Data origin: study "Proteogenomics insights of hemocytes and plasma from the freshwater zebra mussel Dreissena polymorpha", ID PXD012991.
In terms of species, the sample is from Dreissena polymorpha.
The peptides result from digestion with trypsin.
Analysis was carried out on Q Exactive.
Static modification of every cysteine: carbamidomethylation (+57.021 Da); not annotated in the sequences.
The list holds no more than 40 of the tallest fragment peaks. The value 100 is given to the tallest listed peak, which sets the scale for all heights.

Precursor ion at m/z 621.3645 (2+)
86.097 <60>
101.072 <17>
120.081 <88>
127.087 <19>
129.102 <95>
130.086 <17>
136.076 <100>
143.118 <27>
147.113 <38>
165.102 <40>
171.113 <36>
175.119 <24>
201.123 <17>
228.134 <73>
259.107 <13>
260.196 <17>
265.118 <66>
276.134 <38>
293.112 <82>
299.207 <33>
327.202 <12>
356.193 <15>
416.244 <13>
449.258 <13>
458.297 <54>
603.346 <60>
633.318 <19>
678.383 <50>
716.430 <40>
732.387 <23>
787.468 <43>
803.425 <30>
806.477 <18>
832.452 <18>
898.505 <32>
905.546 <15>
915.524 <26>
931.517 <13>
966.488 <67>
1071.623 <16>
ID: VAGVQALGGTGALK
Assignment confidence: high, 99%
Precursor error: +0.4 ppm | Matched intensity: 45% | Backbone bonds with an ion: 8 of 13 | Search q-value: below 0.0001 | Measured neutral mass: 1240.714 Da | Residues whose order the peaks leave open: V1-A2, G8-A12
Labelled peaks:
ion	m/z
imm(L/I)	86.097
imm(Q)	101.072
y1-18	129.102
y1-17	130.086
a2	143.118
y1	147.113
b2	171.113
b3	228.134
y2	260.196
a4	299.207
b4	327.202
AGVQ internal	356.193
y10-18^2+	449.258
y7	603.346
y8	716.430
y9	787.468
y10-17	898.505
y10	915.524
y12	1071.623